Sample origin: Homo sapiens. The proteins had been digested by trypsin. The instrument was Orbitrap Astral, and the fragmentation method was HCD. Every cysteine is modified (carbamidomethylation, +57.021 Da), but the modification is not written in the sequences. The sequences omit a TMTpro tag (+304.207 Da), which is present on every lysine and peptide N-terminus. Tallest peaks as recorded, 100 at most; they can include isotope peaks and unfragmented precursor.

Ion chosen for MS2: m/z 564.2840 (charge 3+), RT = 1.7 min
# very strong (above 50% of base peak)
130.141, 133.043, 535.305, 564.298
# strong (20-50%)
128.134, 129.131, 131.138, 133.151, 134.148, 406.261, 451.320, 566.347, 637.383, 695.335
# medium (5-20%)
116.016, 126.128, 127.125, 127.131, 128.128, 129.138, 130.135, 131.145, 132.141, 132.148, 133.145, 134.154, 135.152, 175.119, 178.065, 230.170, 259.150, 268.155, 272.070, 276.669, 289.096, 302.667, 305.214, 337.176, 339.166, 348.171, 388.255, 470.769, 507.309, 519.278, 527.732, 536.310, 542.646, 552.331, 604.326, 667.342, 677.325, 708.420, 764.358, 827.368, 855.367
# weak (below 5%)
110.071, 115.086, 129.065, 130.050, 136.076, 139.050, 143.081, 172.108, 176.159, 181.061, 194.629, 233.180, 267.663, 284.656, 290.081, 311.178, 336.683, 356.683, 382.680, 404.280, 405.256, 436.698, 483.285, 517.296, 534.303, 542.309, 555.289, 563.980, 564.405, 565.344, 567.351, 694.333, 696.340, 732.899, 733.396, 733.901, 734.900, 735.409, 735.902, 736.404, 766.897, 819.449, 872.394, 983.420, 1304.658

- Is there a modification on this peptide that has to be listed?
  None.

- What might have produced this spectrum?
  1. TECCQAADK	confident

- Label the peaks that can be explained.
  115.086 (internal AA-CO), 126.128 (reporter ion), 127.125 (reporter ion), 127.131 (reporter ion), 128.128 (reporter ion), 128.134 (reporter ion), 129.131 (reporter ion), 129.138 (reporter ion), 130.135 (reporter ion), 130.141 (reporter ion), 131.138 (reporter ion), 131.145 (reporter ion), 132.141 (reporter ion), 132.148 (reporter ion), 133.043 (Imm-C(cam)), 133.145 (reporter ion), 133.151 (reporter ion), 134.148 (reporter ion), 134.154 (reporter ion), 135.152 (reporter ion), 143.081 (internal AA), 272.070 (internal EC-H2O), 289.096 (internal CQ), 290.081 (internal EC), 305.214 (intact tag), 406.261 (b1), 451.320 (y1), 507.309 (a2), 517.296 (b2-H2O), 535.305 (b2), 536.310 (b2 isotope), 566.347 (y2), 567.351 (y2 isotope), 637.383 (y3), 667.342 (a3), 677.325 (b3-H2O), 695.335 (b3), 696.340 (b3 isotope), 708.420 (y4), 819.449 (y5-NH3), 827.368 (a4), 855.367 (b4), 983.420 (b5)

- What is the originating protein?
  Albumin (ALB, P02768), residues 190 to 198.

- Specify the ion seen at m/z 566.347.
  m/z 566.347 = y2; the last 2 residues (DK), charge 1+.

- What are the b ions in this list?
  b1, b2, b3, b4 and b5.

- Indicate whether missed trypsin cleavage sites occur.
  No site was missed.